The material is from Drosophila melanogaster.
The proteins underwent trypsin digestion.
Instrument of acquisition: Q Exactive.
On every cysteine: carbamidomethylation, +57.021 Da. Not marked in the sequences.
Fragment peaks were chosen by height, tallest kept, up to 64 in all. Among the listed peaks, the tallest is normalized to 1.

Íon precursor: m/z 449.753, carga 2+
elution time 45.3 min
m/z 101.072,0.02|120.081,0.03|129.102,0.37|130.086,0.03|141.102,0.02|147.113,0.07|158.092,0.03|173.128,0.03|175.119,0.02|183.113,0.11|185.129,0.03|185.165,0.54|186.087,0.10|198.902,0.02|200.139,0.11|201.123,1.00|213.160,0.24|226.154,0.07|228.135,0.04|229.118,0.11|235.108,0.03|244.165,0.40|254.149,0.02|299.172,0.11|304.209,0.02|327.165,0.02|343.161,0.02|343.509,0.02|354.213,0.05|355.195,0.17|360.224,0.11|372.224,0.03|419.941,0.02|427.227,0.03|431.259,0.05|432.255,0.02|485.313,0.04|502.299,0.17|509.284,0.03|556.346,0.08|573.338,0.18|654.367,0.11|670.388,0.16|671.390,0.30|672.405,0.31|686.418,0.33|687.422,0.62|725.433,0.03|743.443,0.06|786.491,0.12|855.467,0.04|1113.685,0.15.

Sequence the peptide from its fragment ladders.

The uncharged mass of the precursor at m/z 449.753 (2+) is 897.491 Da.

Series: y; read from: C-terminus; start: water plus a proton (19.018):
y1 147.113: +128.095 = K
y2 244.165: +97.052 = P
y3 372.224: +128.059 = Q
y4 485.313: +113.089 = L/I
y5 556.346: +71.033 = A
y6 670.388: +114.042 = N
Between the last y ion and the whole peptide (MH+): 228.11 = a gap that could be D + L/I, or E + V, or M + P

b series read N-terminus first; origin at a proton (1.007):
b2 229.118: +228.111 = a gap that could be D + L/I, or E + V, or M + P
b3 343.161: +114.043 = N

Together the steps give <gap 228.111>NALQPK, with each open stretch written as its mass. Leu and Ile weigh the same, so both are written L.

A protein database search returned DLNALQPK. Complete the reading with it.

228.111: DL, 228.111 by calculation
Calculated mass 897.492 Da; observed 897.491 Da.

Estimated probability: 99%
Matched peaks:
* 101.072 = immonium Q
* 129.102 = y1-H2O+
* 130.086 = y1-NH3+
* 147.113 = y1+
* 201.123 = a2+
* 226.154 = y2-H2O+
* 229.118 = b2+
* 244.165 = y2+
* 299.172 = LNA internal
* 343.161 = b3+
* 354.213 = y3-H2O+
* 355.195 = y3-NH3+
* 372.224 = y3+
* 427.227 = NALQ internal
* 485.313 = y4+
* 556.346 = y5+
* 670.388 = y6+
Probable co-eluting peptide: IVLAAAGGVK (2+), giving b2+ 213.160, y4+ 360.224, y5+ 431.259, y6+ 502.299, y7+ 573.338, y8+ 686.418